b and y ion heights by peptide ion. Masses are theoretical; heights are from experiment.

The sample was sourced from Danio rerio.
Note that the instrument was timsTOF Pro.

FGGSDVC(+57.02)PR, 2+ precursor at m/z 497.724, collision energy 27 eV
205.10;204 "b2"
262.12;204 "b3"
272.17;209 "y2"
349.15;120 "b4"
432.20;559 "y3"
464.18;195 "b5"
531.27;373 "y4"
563.25;155 "b6"
646.30;595 "y5"
733.33;155 "y6"
790.35;555 "y7"
847.37;999 "y8"

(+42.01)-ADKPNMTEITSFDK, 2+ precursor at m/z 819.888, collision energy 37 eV
262.14;126 "y2"
357.18;299 "b3"
409.21;999 "y3"
454.23;264 "b4"
496.24;609 "y4"
568.27;735 "b5"
597.29;287 "y5"
699.31;390 "b6"
710.37;574 "y6"
800.36;264 "b7"
839.41;241 "y7"
929.40;402 "b8"
940.46;276 "y8"
1071.50;115 "y9"
1143.54;218 "b10"
1185.55;103 "y10"
1282.60;436 "y11"
1492.66;379 "b13"

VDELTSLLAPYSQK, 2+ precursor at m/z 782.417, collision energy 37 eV
215.10;999 "b2"
275.17;484 "y2"
344.15;353 "b3"
362.20;394 "y3"
457.23;91 "b4"
525.27;515 "y4"
558.28;222 "b5"
622.32;404 "y5"
645.31;121 "b6"
693.36;333 "y6"
758.39;666 "b7"
806.44;323 "y7"
871.48;565 "b8"
919.52;101 "y8"
942.51;333 "b9"
1006.56;565 "y9"
1107.60;464 "y10"
1220.69;232 "y11"

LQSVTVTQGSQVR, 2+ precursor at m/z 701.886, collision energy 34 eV
242.15;534 "b2"
274.19;192 "y2"
329.18;657 "b3"
402.25;999 "y3"
428.25;157 "b4"
489.28;294 "y4"
529.30;719 "b5"
546.30;506 "y5"
628.37;240 "b6"
674.36;500 "y6"
729.41;233 "b7"
775.41;493 "y7"
857.47;68 "b8"
874.47;157 "y8"
914.49;68 "b9"
975.52;622 "y9"
1074.59;329 "y10"
1161.62;171 "y11"